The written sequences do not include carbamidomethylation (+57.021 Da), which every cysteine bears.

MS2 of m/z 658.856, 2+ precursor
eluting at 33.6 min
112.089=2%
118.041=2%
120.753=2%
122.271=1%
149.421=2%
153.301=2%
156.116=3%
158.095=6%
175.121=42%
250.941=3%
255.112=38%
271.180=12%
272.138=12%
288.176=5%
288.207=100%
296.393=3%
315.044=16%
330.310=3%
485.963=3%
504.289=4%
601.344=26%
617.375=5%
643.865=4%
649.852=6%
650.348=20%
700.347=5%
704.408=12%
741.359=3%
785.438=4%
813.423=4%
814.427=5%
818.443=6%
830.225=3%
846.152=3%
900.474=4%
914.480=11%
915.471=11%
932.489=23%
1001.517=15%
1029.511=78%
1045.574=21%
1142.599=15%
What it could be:
#1 DRINNSLSELR (very strong)
Modifications: none
Elemental formula: C53H93N19O20
Matched intensity: 89%
Backbone bonds with an ion: 10 of 10
Residues the ladder does not order: none
Interpreted peaks:
- immonium R-NH3, 112.089
- y1-NH3+, 158.095
- y1+, 175.121
- b2-NH3+, 255.112
- y2-NH3+, 271.180
- b2+, 272.138
- y2+, 288.207
- y4+, 504.289
- y10++, 601.344
- y5+, 617.375
- p-H2O++, 649.852
- p-NH3++, 650.348
- b6+, 700.347
- y6+, 704.408
- a7+, 785.438
- b7+, 813.423
- y7+, 818.443
- b8+, 900.474
- y8-H2O+, 914.480
- y8-NH3+, 915.471
- y8+, 932.489
- a9+, 1001.517
- b9+, 1029.511
- y9+, 1045.574
- b10+, 1142.599

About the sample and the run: The biological source of the sample is Homo sapiens. Peptides were produced with trypsin as the protease. MS2 fragmentation method: HCD.